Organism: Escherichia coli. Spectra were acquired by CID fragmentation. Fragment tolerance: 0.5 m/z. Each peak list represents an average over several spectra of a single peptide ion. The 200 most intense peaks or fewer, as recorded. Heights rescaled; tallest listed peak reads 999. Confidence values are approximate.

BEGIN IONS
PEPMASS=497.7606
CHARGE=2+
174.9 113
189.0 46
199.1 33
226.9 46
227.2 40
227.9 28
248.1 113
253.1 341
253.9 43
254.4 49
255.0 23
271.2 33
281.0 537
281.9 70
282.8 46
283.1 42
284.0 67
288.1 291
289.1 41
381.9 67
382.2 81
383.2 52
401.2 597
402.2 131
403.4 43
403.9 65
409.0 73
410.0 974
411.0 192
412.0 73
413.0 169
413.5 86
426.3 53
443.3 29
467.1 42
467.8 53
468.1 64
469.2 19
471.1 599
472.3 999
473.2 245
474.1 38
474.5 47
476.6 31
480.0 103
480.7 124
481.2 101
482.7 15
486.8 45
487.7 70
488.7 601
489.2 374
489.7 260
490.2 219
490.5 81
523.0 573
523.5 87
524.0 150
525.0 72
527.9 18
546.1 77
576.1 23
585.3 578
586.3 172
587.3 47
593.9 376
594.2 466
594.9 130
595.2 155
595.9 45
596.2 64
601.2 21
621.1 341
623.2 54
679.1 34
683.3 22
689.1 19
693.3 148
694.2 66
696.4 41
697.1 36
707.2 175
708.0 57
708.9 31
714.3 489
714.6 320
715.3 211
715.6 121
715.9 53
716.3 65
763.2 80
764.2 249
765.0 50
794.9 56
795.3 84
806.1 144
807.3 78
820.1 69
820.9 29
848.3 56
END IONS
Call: C(+39.99)HELALLR
Est. probability: 99%
Calculated monoisotopic mass: 993.5066 Da
Protein: 5-methyltetrahydropteroyltriglutamate--homocysteine methyltransferase (metE, P25665)
Position in protein: 353-360
Interpreted peaks: y1 = 174.9; b2 = 281.0; y2 = 288.1; y3 = 401.2; y3 isotope = 402.2; b3 = 410.0; b3 isotope = 411.0; y4 = 472.3; y4 isotope = 473.2; precursor-H2O++ = 488.7; b4 = 523.0; b5-H2O = 576.1; y5 = 585.3; y5 isotope = 586.3; b5 = 594.2; y6-H2O = 696.4; b6 = 707.2; y6 = 714.3